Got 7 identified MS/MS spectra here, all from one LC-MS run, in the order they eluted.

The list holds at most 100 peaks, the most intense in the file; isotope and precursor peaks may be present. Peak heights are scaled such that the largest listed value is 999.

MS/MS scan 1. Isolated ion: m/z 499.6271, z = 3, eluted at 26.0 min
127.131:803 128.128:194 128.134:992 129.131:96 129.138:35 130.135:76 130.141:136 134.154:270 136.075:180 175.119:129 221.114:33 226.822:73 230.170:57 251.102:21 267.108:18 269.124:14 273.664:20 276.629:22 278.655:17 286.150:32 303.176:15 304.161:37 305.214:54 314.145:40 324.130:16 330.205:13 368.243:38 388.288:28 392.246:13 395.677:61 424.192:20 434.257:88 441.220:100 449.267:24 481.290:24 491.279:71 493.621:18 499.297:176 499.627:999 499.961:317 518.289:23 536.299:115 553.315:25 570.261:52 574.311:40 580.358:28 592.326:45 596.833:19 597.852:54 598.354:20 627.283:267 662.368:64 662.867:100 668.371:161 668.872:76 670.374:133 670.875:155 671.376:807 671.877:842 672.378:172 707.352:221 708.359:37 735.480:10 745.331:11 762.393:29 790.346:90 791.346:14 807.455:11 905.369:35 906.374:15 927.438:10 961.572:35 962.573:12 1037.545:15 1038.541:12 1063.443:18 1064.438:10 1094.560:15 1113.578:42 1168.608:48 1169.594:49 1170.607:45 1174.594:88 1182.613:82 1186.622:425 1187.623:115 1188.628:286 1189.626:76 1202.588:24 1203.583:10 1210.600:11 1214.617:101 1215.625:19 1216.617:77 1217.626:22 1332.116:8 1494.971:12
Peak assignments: y1 +R (175.12), y2 +Q (303.18), y3 +K[TMTpro] (735.48), y3++ (368.24), y5 +PE (961.57), y5++ (481.29), y7++ +GS (553.32), b1 +[TMTpro]-S (392.25), b2 +G (449.27), b3 +S (536.30), b5 +PE (762.39), b6++ +K[TMTpro] (597.85), y2-NH3 (286.15), b3-H2O (518.29), parent-H2O+++ (493.62), parent+++ (499.63), intact tag (305.21), reporter (127.13), reporter (128.13), reporter (128.13), reporter (129.13), reporter (129.14), reporter (130.14), reporter (130.14), reporter (134.15), parent+++ isotope (499.96), b6++ isotope (598.35), y5 isotope (962.57)
First choice: [TMTpro]-SGSPEK[TMTpro]QR, fairly confident, 90%
Molecular formula: C51[13C]14H111N15[15N]4O20
Precursor mass error: -0.6 ppm
Bond coverage: 6 of 7
Measured neutral mass: 1495.859 Da
Probably co-isolated: [TMTpro]-EGTDYGEHER (3+, m/z 499.57): y2 (304.16), y3 (441.22), b2 (491.28), y4 (570.26), b3 (592.33), y5 (627.28), b4 (707.35), y6 (790.35), y7 (905.37), b6 (927.44), y9 (1063.44)

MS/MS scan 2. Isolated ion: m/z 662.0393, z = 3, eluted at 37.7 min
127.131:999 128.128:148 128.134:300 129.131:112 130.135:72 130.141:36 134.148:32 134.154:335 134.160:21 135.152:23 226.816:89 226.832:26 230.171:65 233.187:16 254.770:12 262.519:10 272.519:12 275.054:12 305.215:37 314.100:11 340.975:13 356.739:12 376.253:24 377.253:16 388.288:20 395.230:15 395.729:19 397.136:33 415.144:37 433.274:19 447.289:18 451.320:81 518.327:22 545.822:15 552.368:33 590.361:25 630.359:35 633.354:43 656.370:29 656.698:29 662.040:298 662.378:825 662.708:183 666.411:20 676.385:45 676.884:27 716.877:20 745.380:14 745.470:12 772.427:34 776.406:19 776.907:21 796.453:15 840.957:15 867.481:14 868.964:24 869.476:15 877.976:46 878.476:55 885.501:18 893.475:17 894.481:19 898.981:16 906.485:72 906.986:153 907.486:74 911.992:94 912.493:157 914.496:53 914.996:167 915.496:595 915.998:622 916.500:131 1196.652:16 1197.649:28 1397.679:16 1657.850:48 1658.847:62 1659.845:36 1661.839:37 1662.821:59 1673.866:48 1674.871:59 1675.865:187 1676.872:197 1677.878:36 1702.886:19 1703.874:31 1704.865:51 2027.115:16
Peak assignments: y1 +K[TMTpro] (451.32), y2 +T (552.37), y3 +N (666.41), y5 +SN (867.48), y9++ (676.39), b1 +[TMTpro]-A (376.25), b2 +A (447.29), b3 +A (518.33), b4 +D (633.35), b5++ +R (395.23), b11++ (716.88), b5-NH3 (772.43), parent-NH3+++ (656.37), parent+++ (662.04), intact tag (305.22), reporter (127.13), reporter (128.13), reporter (128.13), reporter (129.13), reporter (130.14), reporter (130.14), reporter (134.15), reporter (134.15), reporter (134.16), reporter (135.15), y9++ isotope (676.88)
First choice: [TMTpro]-AAADRLNTSNNTK[TMTpro], fairly confident, 90%
Molecular formula: C70[13C]14H144N22[15N]4O28
Precursor mass error: -1.7 ppm
Bond coverage: 9 of 12
Measured neutral mass: 1983.096 Da

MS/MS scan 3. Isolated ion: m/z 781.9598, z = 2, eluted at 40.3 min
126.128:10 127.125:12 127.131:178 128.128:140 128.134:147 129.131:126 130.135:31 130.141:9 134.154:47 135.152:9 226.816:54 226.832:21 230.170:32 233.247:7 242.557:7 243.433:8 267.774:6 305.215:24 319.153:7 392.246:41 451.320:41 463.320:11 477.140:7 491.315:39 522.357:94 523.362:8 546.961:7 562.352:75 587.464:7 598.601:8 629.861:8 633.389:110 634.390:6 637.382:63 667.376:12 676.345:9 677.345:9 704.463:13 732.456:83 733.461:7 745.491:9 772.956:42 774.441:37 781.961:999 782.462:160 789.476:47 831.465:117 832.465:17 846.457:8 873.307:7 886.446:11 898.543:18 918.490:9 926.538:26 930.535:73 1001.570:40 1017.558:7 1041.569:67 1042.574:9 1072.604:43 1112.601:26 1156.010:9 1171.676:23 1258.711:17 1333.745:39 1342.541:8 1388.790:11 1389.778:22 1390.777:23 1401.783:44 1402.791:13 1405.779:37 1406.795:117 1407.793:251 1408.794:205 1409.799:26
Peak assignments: y1 +K[TMTpro] (451.32), y2 +A (522.36), y3 +D (637.38), y4 +H (774.44), y5 +G (831.47), y6 +V (930.54), y7 +A (1001.57), y8 +A (1072.60), y9 +V (1171.68), b1 +[TMTpro]-S (392.25), b2 +V (491.32), b3 +A (562.35), b4 +A (633.39), b5 +V (732.46), b6 +G (789.48), b7 +H (926.54), b8 +D (1041.57), b9 +A (1112.60), a2 (463.32), a5 (704.46), a7 (898.54), parent-H2O++ (772.96), parent++ (781.96), intact tag (305.22), reporter (126.13), reporter (127.13), reporter (127.13), reporter (128.13), reporter (128.13), reporter (129.13), reporter (130.14), reporter (130.14), reporter (134.15), reporter (135.15), y2 isotope (523.36), b4 isotope (634.39), b5 isotope (733.46), parent++ isotope (782.46), y5 isotope (832.47), b8 isotope (1042.57)
First choice: [TMTpro]-SVAAVGHDAK[TMTpro], confident, 99%
Molecular formula: C56[13C]14H117N15[15N]4O20
Precursor mass error: -1.5 ppm
Bond coverage: 9 of 9
Measured neutral mass: 1561.905 Da

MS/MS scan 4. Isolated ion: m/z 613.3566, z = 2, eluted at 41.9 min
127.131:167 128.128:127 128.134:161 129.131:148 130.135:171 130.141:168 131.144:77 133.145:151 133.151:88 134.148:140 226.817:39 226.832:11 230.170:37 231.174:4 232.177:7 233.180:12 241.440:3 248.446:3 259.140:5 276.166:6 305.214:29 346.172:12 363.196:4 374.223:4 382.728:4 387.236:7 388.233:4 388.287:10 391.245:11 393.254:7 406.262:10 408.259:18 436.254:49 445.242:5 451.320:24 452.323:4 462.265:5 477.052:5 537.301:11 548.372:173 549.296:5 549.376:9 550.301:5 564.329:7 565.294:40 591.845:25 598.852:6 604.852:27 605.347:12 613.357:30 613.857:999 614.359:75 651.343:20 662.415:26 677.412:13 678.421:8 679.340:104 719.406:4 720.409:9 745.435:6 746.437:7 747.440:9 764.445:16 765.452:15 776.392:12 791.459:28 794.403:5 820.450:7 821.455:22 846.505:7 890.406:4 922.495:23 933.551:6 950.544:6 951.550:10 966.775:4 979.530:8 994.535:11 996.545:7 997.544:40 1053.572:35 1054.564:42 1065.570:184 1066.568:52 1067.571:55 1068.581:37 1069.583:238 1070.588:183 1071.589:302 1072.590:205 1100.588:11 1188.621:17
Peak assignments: y2 +TR (276.17), y3 +S (363.20), y4 +V (462.27), y5 +S (549.30), y7 +GI (719.41), y8 +T (820.45), b1 +[TMTpro]-T (406.26), b3 +TG (564.33), b4 +I (677.41), b5 +S (764.45), b7 +VS (950.54), y2-NH3 (259.14), y3-NH3 (346.17), y4-NH3 (445.24), b5-H2O (746.44), parent++ (613.36), intact tag (305.21), reporter (127.13), reporter (128.13), reporter (128.13), reporter (129.13), reporter (130.14), reporter (130.14), reporter (131.14), reporter (133.15), reporter (133.15), reporter (134.15), b4 isotope (678.42), b5 isotope (765.45)
First choice: [TMTpro]-TTGISVSTR, fairly confident, 90%
Molecular formula: C45[13C]7H93N13[15N]2O18
Precursor mass error: -1.0 ppm
Bond coverage: 7 of 8
Measured neutral mass: 1224.699 Da

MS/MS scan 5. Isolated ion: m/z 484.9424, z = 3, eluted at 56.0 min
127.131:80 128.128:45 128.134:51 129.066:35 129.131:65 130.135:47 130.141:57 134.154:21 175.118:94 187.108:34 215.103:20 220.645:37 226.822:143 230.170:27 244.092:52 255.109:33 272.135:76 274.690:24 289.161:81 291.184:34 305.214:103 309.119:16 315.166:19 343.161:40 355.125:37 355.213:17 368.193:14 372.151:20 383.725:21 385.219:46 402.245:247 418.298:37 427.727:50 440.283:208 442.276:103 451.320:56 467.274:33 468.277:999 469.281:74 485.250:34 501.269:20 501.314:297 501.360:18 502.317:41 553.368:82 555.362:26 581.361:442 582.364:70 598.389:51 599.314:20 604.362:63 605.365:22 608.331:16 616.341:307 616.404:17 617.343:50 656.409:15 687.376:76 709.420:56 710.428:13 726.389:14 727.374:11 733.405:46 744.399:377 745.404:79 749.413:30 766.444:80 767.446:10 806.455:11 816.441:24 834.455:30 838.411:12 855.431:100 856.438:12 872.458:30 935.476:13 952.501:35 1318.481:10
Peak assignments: y1 +R (175.12), y2 +N (289.16), y3 +I (402.25), y4 +V (501.31), y5 +D (616.34), y6 +A (687.38), y7 +G (744.40), y8 +Q (872.46), b1 +[TMTpro]-Y (468.28), b2 +I (581.36), b3 +Q (709.42), b4 +G (766.44), b6 +AD (952.50), y2-NH3 (272.14), y3-NH3 (385.22), y5-NH3 (599.31), y7-H2O (726.39), y7-NH3 (727.37), y8-NH3 (855.43), y8-H2O++ (427.73), b4-NH3 (749.41), b6-NH3 (935.48), a1 (440.28), a2 (553.37), int. GA (129.07), int. DV-CO (187.11), int. DV (215.10), int. GAD (244.09), int. GADV (343.16), int. QGAD (372.15), intact tag (305.21), reporter (127.13), reporter (128.13), reporter (128.13), reporter (129.13), reporter (130.14), reporter (130.14), reporter (134.15), b1 isotope (469.28), y4 isotope (502.32), b2 isotope (582.36), y5 isotope (617.34), b3 isotope (710.43), y7 isotope (745.40), b4 isotope (767.45), y8-NH3 isotope (856.44)
First choice: [TMTpro]-YIQGADVINR, confident, 99%
Molecular formula: C58[13C]7H106N16[15N]2O19
Precursor mass error: -0.2 ppm
Bond coverage: 9 of 9
Measured neutral mass: 1451.805 Da

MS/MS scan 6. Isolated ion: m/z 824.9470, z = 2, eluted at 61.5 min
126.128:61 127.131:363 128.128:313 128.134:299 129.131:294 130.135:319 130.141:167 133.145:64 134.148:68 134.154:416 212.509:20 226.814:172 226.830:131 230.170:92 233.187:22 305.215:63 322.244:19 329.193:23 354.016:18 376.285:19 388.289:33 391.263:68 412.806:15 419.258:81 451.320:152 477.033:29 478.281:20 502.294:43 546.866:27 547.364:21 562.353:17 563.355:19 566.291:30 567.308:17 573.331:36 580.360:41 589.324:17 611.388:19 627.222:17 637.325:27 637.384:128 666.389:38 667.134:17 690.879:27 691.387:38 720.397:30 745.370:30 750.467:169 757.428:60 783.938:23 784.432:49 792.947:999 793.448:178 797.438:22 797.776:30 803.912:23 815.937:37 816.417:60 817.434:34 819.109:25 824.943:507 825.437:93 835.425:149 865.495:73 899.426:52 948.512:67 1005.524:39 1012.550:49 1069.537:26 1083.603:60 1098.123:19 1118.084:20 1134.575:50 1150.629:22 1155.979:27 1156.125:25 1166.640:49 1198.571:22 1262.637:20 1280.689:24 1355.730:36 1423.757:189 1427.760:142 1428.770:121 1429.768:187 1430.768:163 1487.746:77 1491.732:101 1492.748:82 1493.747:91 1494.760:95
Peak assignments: y1 +K[TMTpro] (451.32), y2 +E (580.36), y3 +G (637.38), y4 +L (750.47), y5 +D (865.50), y6 +F (1012.55), y7 +A (1083.60), b1 +[TMTpro]-N (419.26), b2 +M[Oxidation] (566.29), b3 +A (637.33), b5 +FD (899.43), b7 +LG (1069.54), b8 +E (1198.57), y2-H2O (562.35), y8-CH4SO (1166.64), b2-CH4SO (502.29), b3-CH4SO (573.33), b4-CH4SO (720.40), b5-CH4SO (835.43), b6-CH4SO (948.51), b8-CH4SO (1134.58), a1 (391.26), parent-CH4SO++ (792.95), parent-H2O++ (815.94), parent++ (824.94), intact tag (305.22), reporter (126.13), reporter (127.13), reporter (128.13), reporter (128.13), reporter (129.13), reporter (130.14), reporter (130.14), reporter (133.15), reporter (134.15), reporter (134.15), parent-CH4SO++ isotope (793.45), parent++ isotope (825.44)
First choice: [TMTpro]-NM[Oxidation]AFDLGEK[TMTpro], confident, 99%
Molecular formula: C60[13C]14H119N13[15N]4O22S
Precursor mass error: +0.4 ppm
Bond coverage: 8 of 8
Measured neutral mass: 1647.879 Da

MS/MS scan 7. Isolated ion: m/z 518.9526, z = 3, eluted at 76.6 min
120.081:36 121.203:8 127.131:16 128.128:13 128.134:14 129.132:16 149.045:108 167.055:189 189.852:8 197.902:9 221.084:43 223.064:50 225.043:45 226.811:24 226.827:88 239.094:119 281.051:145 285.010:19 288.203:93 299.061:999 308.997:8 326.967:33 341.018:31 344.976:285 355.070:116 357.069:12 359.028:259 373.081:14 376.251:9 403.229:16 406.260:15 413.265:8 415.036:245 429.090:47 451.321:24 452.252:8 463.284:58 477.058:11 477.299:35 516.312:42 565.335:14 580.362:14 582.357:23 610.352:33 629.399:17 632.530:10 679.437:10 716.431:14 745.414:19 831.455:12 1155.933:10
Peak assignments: y2 +IR (288.20), y3 +D (403.23), y4 +L (516.31), y5 +L (629.40), y6 +S (716.43), y7 +D (831.46), b1 +[TMTpro]-T (406.26), b2 +G (463.28), b3 +F (610.35), a3 (582.36), Imm-F (120.08), reporter (127.13), reporter (128.13), reporter (128.13), reporter (129.13)
First choice: [TMTpro]-TGFNDSLLDIR, fairly confident, 90%
Molecular formula: C62[13C]7H112N16[15N]2O22
Precursor mass error: -0.9 ppm
Bond coverage: 9 of 10
Measured neutral mass: 1553.836 Da

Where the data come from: enzyme=trypsin. Instrument: Orbitrap Fusion Lumos.